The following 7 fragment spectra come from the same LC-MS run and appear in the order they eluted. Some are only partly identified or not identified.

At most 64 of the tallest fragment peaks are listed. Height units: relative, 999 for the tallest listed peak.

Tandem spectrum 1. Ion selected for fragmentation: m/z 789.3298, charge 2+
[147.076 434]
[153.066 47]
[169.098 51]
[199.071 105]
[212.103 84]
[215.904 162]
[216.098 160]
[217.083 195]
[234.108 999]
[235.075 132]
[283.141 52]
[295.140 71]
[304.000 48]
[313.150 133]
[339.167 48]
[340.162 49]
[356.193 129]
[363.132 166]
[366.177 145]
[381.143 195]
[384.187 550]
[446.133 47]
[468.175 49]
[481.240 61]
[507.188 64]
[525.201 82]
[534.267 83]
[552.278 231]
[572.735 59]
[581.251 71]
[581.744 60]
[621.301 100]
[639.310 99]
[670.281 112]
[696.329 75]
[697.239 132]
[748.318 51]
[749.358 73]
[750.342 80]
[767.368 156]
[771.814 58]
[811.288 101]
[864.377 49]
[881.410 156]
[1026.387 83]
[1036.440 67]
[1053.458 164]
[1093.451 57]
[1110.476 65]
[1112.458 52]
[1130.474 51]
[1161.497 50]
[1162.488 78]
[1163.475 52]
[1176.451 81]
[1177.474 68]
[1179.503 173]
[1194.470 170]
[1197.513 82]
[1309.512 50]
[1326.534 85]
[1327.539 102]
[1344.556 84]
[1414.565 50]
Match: none found
Part of the spectrum fits: APNTPASGANGDGSM[Oxidation]SQTQSGSTVK, 3+, precursor 789.36. Ions: b2 169.10, b3 283.14, b4 384.19, b5 481.24, b6 552.28, b7 639.31, b8 696.33, b9 767.37, b10 881.41, b12 1053.46, b13 1110.48, b14 1197.51, b15 1344.56

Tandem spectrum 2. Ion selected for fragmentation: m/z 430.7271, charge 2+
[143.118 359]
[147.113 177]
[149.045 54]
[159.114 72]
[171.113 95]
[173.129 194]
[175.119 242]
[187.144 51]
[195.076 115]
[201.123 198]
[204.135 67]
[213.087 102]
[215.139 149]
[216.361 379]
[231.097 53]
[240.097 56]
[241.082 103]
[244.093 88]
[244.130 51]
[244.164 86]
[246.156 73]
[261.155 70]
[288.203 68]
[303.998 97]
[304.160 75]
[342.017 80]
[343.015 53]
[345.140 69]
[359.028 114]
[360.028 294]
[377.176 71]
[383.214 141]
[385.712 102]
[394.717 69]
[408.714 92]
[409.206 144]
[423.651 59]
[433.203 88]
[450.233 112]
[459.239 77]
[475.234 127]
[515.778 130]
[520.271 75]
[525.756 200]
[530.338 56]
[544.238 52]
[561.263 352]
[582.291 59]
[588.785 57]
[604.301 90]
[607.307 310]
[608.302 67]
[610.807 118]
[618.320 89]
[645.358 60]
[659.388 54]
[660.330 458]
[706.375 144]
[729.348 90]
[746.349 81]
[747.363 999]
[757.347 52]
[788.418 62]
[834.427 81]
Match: ISVQERE (90%)
Ion assignments:
| m/z | ion |
|---|---|
| 304.16 | y2 +RE |
| 433.20 | y3 +E |
| 561.26 | y4 +Q |
| 660.33 | y5 +V |
| 747.36 | y6 +S |
| 201.12 | b2 +IS |
| 544.24 | y4-NH3 |
| 729.35 | y6-H2O |
| 173.13 | a2 |

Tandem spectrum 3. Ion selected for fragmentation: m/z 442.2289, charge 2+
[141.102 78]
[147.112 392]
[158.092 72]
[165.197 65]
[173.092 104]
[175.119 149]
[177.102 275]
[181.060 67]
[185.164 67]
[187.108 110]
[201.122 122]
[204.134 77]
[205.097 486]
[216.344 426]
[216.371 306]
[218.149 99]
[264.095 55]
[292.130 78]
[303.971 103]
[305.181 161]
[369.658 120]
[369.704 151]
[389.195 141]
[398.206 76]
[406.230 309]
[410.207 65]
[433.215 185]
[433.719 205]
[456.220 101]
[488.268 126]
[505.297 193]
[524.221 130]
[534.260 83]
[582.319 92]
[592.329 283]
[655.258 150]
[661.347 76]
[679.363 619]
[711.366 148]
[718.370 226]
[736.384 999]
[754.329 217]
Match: unknown

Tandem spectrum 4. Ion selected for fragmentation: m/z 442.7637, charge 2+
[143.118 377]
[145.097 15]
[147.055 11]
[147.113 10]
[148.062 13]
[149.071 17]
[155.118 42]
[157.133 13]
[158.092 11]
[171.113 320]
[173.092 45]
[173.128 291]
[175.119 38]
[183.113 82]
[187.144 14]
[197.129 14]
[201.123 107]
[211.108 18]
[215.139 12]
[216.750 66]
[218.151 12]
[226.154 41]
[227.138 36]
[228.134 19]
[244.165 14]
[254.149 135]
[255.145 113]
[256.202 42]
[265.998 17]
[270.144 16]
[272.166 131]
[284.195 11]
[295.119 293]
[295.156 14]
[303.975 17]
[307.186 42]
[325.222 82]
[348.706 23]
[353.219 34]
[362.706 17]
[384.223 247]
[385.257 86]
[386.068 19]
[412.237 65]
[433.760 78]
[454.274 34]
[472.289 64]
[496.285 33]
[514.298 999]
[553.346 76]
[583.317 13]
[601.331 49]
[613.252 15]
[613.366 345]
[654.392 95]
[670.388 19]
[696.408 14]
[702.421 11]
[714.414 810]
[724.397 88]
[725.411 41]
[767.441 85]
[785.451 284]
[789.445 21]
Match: no confident match

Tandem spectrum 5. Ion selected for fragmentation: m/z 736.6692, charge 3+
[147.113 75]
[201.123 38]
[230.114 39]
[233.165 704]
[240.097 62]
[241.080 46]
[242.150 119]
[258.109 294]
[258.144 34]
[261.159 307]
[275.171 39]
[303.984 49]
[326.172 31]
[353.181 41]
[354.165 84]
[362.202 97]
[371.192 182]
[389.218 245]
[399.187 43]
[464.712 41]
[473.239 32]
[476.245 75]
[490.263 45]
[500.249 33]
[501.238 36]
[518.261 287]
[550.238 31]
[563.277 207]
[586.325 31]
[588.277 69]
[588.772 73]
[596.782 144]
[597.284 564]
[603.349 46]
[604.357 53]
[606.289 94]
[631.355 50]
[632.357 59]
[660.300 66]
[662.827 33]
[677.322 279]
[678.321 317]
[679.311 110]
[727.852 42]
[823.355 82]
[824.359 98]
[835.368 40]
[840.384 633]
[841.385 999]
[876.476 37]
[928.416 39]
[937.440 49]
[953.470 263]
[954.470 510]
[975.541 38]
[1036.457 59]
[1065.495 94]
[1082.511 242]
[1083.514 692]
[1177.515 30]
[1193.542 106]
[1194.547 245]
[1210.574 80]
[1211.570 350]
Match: not identified
Part of the spectrum fits: FLQEIYNSNSQK, 2+, precursor 735.86. Ions: y1 147.11, b2 261.16, y2 275.17, y3 362.20, b3 389.22, y4 476.25, b4 518.26, y5 563.28, y6 677.32, y7 840.38, y8 953.47, y9 1082.51, y10 1210.57

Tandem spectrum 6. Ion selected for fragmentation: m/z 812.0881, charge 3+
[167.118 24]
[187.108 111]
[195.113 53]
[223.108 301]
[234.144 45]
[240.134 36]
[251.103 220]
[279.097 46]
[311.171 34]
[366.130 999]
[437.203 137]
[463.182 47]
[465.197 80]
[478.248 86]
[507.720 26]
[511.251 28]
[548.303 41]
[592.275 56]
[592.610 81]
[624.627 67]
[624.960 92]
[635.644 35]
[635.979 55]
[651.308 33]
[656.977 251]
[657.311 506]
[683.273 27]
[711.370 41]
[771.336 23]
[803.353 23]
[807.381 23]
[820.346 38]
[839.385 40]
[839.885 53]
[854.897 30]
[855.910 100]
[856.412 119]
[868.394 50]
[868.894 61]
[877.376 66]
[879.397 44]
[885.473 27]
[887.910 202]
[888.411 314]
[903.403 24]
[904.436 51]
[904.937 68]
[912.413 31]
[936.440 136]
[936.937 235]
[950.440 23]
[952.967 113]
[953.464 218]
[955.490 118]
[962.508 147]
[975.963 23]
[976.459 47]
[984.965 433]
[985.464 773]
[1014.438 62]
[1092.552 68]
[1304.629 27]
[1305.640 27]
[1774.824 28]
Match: AEPAAAPGPPAAEGEAHVPAQLLNR (40%)
Ion assignments:
| m/z | ion |
|---|---|
| 885.47 | y17++ |
| 962.51 | y19++ +PG |
| 511.25 | b6 |
Looks chimeric with: SYDVPPPPM[Oxidation]EPDHPFYSNISK, 3+, precursor 811.71. Ions: y2 234.14, b2 251.10, b3 366.13, b4 465.20, y5 548.30, y6 711.37, y8 955.49, y9 1092.55, y11 1304.63

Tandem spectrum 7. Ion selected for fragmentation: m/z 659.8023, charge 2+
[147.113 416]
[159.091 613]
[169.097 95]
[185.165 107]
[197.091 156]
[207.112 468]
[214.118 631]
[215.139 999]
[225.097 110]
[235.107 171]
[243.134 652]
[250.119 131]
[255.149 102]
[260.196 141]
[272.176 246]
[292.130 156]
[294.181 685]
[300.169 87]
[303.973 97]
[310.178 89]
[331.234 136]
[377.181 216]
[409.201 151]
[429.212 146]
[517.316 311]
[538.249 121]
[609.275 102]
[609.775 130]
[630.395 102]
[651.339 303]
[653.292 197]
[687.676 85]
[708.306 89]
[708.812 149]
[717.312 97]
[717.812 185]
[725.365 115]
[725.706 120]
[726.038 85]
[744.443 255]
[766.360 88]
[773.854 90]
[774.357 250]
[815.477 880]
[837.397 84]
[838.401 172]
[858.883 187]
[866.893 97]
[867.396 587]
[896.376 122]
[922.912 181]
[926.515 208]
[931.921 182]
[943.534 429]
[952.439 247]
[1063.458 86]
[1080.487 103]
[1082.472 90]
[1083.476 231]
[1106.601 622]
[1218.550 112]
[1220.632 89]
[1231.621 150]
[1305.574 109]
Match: no peptide assigned
Part of the spectrum fits: VNYQANIWALK, 2+, precursor 660.36. Ions: y1 147.11, b2 214.12, y2 260.20, y3 331.23, b3 377.18, y4 517.32, y5 630.40, y6 744.44, y7 815.48, y8 943.53, y9 1106.60

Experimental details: Species sampled: Bos taurus. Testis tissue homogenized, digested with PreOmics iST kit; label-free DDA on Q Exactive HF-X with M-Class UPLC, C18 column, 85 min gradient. Sample conditions: material: testes parenchyma. The digest was prepared with trypsin. Fragment ions were generated by HCD.